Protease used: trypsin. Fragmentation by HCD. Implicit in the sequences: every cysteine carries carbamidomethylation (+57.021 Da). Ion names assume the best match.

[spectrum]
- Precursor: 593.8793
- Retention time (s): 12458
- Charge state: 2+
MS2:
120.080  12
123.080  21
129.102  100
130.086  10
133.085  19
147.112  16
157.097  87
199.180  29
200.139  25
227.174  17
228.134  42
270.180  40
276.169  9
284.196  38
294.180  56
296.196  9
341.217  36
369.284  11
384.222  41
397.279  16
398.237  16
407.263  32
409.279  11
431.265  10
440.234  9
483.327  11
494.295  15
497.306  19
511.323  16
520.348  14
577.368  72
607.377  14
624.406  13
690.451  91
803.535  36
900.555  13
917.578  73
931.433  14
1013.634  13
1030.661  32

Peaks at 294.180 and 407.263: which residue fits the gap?
Between the peaks lies a gap of 113.083, matching leucine or isoleucine (L/I), for which the residue mass is 113.084.

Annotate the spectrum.
y1 = 147.112, y2 = 294.180, y3 = 407.263, y4 = 520.348, y5 = 577.368, y6 = 690.451, y7 = 803.535, y8 = 917.578, y9 = 1030.661, b1 = 157.097, b2 = 270.180, b3 = 384.222, b4 = 497.306, y1-NH3 = 130.086, y2-H2O = 276.169, y8-NH3 = 900.555, y9-NH3 = 1013.634, a1 = 129.102, internal IL-CO = 199.180, internal LN-CO = 200.139, internal IL = 227.174, internal LN = 228.134, internal ILG = 284.196, internal LNI = 341.217, internal ILGL = 397.279, internal NILG = 398.237, internal GLIF = 431.265, Imm-F = 120.080

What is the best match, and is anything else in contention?
[+43.0058]-LLNILGLIFK (99%)